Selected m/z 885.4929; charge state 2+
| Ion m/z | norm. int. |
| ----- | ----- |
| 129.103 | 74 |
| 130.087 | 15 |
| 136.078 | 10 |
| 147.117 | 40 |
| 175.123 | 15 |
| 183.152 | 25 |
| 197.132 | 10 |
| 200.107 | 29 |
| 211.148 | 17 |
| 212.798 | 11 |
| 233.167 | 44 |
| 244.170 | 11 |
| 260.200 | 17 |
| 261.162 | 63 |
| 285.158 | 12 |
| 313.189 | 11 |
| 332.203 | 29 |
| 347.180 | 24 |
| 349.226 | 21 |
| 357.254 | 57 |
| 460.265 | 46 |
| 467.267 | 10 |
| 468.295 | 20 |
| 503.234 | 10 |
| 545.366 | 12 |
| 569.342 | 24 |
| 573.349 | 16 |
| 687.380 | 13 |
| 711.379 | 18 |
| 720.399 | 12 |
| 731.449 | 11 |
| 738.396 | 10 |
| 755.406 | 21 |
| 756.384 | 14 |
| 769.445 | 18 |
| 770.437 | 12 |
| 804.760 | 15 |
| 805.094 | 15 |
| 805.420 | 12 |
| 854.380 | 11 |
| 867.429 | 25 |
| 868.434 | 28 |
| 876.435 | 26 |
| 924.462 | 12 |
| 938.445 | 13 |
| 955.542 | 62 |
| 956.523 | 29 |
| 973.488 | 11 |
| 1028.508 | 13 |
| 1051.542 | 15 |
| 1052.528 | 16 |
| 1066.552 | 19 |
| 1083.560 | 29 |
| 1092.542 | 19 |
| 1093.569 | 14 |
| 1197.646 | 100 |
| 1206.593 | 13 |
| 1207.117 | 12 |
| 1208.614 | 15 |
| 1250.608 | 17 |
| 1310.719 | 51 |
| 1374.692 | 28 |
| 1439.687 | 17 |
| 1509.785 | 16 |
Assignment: LFAQINQGESITHALK
Estimated confidence: almost certain, 99%
Chemical formula: C79H128N22O24
Precursor error: +13.6 ppm
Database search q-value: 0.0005
Species: Homo sapiens
Cleavage: one end was not made by the enzyme
Stretches of unproven order: L1-F2, G8-E9, S10-I11, H13-A14
Fragment ions: [(129.10, "y1-H2O"), (130.09, "y1-NH3"), (147.12, "y1"), (233.17, "a2"), (260.20, "y2"), (261.16, "b2"), (313.19, "int AQI"), (332.20, "b3"), (460.27, "b4"), (468.30, "y4"), (569.34, "y5"), (573.35, "b5"), (687.38, "b6"), (711.38, "y13-NH3^2"), (755.41, "y14^2"), (769.45, "y7"), (955.54, "y9"), (1066.55, "y10-NH3"), (1083.56, "y10"), (1197.65, "y11"), (1310.72, "y12"), (1509.79, "y14")]

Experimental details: The biological source of the sample is Homo sapiens. Recorded for this sample: strain: HK-2; material: cells. Proteolysis was carried out with trypsin. Acquisition details: instrument Q Exactive, fragmentation HCD.